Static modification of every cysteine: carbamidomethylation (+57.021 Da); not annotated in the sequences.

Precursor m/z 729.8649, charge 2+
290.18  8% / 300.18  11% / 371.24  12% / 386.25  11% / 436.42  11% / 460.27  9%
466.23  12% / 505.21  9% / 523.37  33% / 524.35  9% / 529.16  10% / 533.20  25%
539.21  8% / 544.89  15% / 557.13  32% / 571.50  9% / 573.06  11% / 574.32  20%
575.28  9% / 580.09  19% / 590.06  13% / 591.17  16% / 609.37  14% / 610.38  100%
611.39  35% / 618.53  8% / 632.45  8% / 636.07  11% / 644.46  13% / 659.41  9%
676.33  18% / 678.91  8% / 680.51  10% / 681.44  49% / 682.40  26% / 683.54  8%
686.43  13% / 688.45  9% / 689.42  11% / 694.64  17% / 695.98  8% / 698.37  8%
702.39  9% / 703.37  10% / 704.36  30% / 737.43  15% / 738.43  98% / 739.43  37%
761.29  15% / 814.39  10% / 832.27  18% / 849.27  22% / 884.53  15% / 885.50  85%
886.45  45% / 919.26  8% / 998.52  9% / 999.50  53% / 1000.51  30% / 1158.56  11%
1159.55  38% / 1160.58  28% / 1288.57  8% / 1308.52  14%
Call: GLECNFGASSTALK(+4)
How sure: 0.99
Modified residues: a SILAC label on K14; Mass error: +2.1 ppm; Bond coverage: 10 of 13; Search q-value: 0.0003; Source protein: CCN family member 1 (CCN1, O00622); Protein positions: 75-88; Taxon: Homo sapiens; Neutral mass: 1457.715 Da; Order not fixed by the main ion series: G1-L2, T11-L13
Interpreted peaks:
290.18  8% = n/a / 300.18  11% = b3 / 371.24  12% = n/a / 386.25  11% = n/a / 436.42  11% = y4 / 460.27  9% = b4
466.23  12% = n/a / 505.21  9% = n/a / 523.37  33% = y5 / 524.35  9% = y5 isotope / 529.16  10% = n/a / 533.20  25% = n/a
539.21  8% = n/a / 544.89  15% = n/a / 557.13  32% = b5-NH3 / 571.50  9% = n/a / 573.06  11% = n/a / 574.32  20% = b5
575.28  9% = b5 isotope / 580.09  19% = n/a / 590.06  13% = n/a / 591.17  16% = n/a / 609.37  14% = n/a / 610.38  100% = y6
611.39  35% = y6 isotope / 618.53  8% = n/a / 632.45  8% = n/a / 636.07  11% = n/a / 644.46  13% = n/a / 659.41  9% = n/a
676.33  18% = n/a / 678.91  8% = n/a / 680.51  10% = n/a / 681.44  49% = y7 / 682.40  26% = y7 isotope / 683.54  8% = n/a
686.43  13% = n/a / 688.45  9% = n/a / 689.42  11% = n/a / 694.64  17% = n/a / 695.98  8% = n/a / 698.37  8% = n/a
702.39  9% = n/a / 703.37  10% = b6-H2O / 704.36  30% = b6-NH3 / 737.43  15% = n/a / 738.43  98% = y8 / 739.43  37% = y8 isotope
761.29  15% = b7-NH3 / 814.39  10% = n/a / 832.27  18% = b8-NH3 / 849.27  22% = b8 / 884.53  15% = n/a / 885.50  85% = y9
886.45  45% = y9 isotope / 919.26  8% = n/a / 998.52  9% = n/a / 999.50  53% = y10 / 1000.51  30% = y10 isotope / 1158.56  11% = n/a
1159.55  38% = y11 / 1160.58  28% = y11 isotope / 1288.57  8% = y12 / 1308.52  14% = b13

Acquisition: Organism: Homo sapiens. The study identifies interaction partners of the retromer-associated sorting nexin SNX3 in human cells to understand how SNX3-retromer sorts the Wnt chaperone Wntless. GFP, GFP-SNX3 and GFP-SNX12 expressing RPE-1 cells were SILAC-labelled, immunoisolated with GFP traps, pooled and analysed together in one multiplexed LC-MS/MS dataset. Experimental condition: strain: RPE-1; material: cell lysate; extract: GFP nanotrap immunoprecipitation; silac channels: GFP (light), GFP-SNX3 (medium), GFP-SNX12 (heavy). Protease used: trypsin. These are CID spectra acquired on LTQ Orbitrap Velos. Fragment tolerance: 0.5 m/z.